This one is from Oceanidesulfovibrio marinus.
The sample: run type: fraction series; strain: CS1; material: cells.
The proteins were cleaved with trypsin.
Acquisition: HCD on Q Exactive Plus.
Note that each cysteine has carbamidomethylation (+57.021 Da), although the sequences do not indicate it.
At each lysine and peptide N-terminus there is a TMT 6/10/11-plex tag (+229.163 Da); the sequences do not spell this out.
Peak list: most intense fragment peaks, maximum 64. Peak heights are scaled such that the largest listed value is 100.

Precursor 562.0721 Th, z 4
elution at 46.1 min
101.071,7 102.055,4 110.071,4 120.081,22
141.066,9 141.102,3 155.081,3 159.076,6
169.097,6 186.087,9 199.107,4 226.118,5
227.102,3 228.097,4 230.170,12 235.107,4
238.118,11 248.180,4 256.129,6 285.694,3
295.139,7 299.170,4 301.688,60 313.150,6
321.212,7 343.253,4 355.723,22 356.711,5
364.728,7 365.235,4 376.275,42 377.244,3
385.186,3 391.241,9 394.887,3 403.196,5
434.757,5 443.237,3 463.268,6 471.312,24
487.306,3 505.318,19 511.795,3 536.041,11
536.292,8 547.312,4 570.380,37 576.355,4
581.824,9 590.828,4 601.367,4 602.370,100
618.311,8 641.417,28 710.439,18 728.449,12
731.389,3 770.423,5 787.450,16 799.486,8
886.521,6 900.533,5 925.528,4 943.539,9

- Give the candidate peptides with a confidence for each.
  IGAVASASGPASFLGQPEK
Probability correct: 99%

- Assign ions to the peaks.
  - 101.071: immonium Q
- 102.055: immonium E
- 120.081: immonium F
- 141.066: int AS-H2O
- 141.102: int PA-CO
- 155.081: int GP
- 159.076: int AS
- 169.097: int PA
- 186.087: int GQ
- 199.107: int PE-CO
- 226.118: int QP
- 227.102: int PE
- 230.170: whole tag
- 235.107: int SF
- 238.118: int PAS-H2O
- 256.129: int PAS
- 299.170: int LGQ
- 301.688: y3++
- 313.150: int ASGP
- 343.253: b1+
- 356.711: y4-H2O++
- 376.275: y1+
- 403.196: int PASF
- 471.312: b3+
- 487.306: y2-H2O+
- 505.318: y2+
- 570.380: b4+
- 602.370: y3+
- 641.417: b5+
- 710.439: b6-H2O+
- 728.449: b6+
- 770.423: y5-NH3+
- 787.450: y5+
- 799.486: b7+
- 886.521: b8+
- 900.533: y6+
- 925.528: b9-H2O+
- 943.539: b9+